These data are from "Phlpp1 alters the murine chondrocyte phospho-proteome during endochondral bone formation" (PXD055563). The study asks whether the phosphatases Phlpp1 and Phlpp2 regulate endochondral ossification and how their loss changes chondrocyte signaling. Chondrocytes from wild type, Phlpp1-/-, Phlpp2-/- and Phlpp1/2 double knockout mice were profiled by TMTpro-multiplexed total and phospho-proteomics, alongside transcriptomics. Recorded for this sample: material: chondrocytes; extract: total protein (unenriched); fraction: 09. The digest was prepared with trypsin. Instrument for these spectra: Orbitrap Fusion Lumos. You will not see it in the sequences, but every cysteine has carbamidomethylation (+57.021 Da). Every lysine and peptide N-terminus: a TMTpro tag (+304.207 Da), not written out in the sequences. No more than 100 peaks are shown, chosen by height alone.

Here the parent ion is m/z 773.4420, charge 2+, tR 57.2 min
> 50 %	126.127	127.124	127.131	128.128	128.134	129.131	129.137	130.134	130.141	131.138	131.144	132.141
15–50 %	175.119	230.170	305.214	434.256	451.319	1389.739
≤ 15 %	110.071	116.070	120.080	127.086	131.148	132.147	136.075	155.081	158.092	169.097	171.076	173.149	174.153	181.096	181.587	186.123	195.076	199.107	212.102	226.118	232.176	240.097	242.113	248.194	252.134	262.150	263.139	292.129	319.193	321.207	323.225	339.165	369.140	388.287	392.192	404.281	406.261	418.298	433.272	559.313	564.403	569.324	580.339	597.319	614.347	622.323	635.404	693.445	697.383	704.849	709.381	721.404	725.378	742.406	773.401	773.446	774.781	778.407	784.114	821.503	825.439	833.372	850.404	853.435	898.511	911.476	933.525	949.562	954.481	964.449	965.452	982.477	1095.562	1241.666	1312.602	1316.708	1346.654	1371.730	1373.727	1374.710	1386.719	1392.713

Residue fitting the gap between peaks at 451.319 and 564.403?
Spacing 113.084 -> leucine or isoleucine (L/I), residue mass 113.084.

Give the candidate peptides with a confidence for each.
EYQQELK (confidence 99%)

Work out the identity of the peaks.
126.127: reporter, 127.124: reporter, 127.131: reporter, 128.128: reporter, 128.134: reporter, 129.131: reporter, 129.137: reporter, 130.134: reporter, 130.141: reporter, 131.138: reporter, 131.144: reporter, 131.148: reporter, 132.141: reporter, 132.147: reporter, 136.075: imm Y, 305.214: intact tag, 406.261: a1, 434.256: b1, 451.319: y1, 564.403: y2, 569.324: a2, 597.319: b2, 693.445: y3, 697.383: a3, 725.378: b3, 773.446: parent^2, 821.503: y4, 825.439: a4, 853.435: b4, 949.562: y5, 954.481: a5, 965.452: b5-NH3, 982.477: b5, 1095.562: b6

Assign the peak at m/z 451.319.
The m/z 451.319 peak is y1, meaning the last residue (K), charge 1+.

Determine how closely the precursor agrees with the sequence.
The mass error is -0.1 ppm, as the calculated m/z is 773.4421.